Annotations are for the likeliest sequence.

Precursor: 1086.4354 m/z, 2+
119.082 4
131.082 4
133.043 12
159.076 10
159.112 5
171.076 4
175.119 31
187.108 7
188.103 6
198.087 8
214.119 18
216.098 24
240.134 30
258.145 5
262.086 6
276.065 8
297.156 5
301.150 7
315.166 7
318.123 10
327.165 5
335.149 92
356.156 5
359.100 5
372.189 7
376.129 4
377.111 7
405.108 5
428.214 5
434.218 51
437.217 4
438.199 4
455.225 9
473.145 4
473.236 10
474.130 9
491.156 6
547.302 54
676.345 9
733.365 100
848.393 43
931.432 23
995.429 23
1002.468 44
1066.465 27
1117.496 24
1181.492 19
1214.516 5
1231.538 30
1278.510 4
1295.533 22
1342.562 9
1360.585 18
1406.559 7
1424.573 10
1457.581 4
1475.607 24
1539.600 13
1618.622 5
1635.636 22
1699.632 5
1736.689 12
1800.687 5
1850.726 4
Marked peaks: y1+ = 175.12, y2+ = 335.15, y3+ = 434.22, y4+ = 547.30, y5+ = 676.35, y6+ = 733.37, y7+ = 848.39, y8+ = 995.43, y9+ = 1066.47, y10+ = 1181.49, y11+ = 1295.53, y12+ = 1424.57, y13+ = 1539.60, y14+ = 1699.63, y15+ = 1800.69, b2+ = 159.08, b3+ = 258.15, b4+ = 372.19, b5+ = 473.24, y2-NH3+ = 318.12, y8-CH4SO+ = 931.43, y9-CH4SO+ = 1002.47, y10-CH4SO+ = 1117.50, y11-CH4SO+ = 1231.54, y11-NH3+ = 1278.51, y12-CH4SO+ = 1360.59, y12-H2O+ = 1406.56, y13-CH4SO+ = 1475.61, y14-CH4SO+ = 1635.64, y15-CH4SO+ = 1736.69, y16-CH4SO+ = 1850.73, b3-H2O+ = 240.13, b5-H2O+ = 455.23, a2+ = 131.08, int SV-CO = 159.11, int SV = 187.11, int NT-CO = 188.10, int NT-H2O = 198.09, int VN = 214.12, int NT = 216.10, int TC[Carbamidomethyl] = 262.09, int C[Carbamidomethyl]D = 276.07, int VNT-H2O = 297.16, int SVN = 301.15, int VNT = 315.17, int TC[Carbamidomethyl]D-H2O = 359.10, int NTC[Carbamidomethyl] = 376.13, int TC[Carbamidomethyl]D = 377.11, int C[Carbamidomethyl]DE = 405.11, int NTC[Carbamidomethyl]D = 491.16, imm(C(cam)) = 133.04
ID: ASVNTC[Carbamidomethyl]DENDAM[Oxidation]DGELVC[Carbamidomethyl]R
How sure: near certain
PTMs: carbamidomethylation on C6, oxidation on M12 and carbamidomethylation on C18
Monoisotopic mass: 2170.8565 Da
Precursor error: -0.1 ppm
Share of listed intensity explained: 93%
Residues the ladder does not order: A1-S2

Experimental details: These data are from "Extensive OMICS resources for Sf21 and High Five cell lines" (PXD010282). Species in the dataset: Spodoptera frugiperda and Trichoplusia ni. Sample details: strain: Sf21; material: cells; extract: tryptic peptides, high pH reversed-phase prefractionated; method: MaxQuant Andromeda peak list, HCD FTMS. Digestion: trypsin. The peak lists were processed by MaxQuant, which moves fragments of known charge to their 1+ m/z.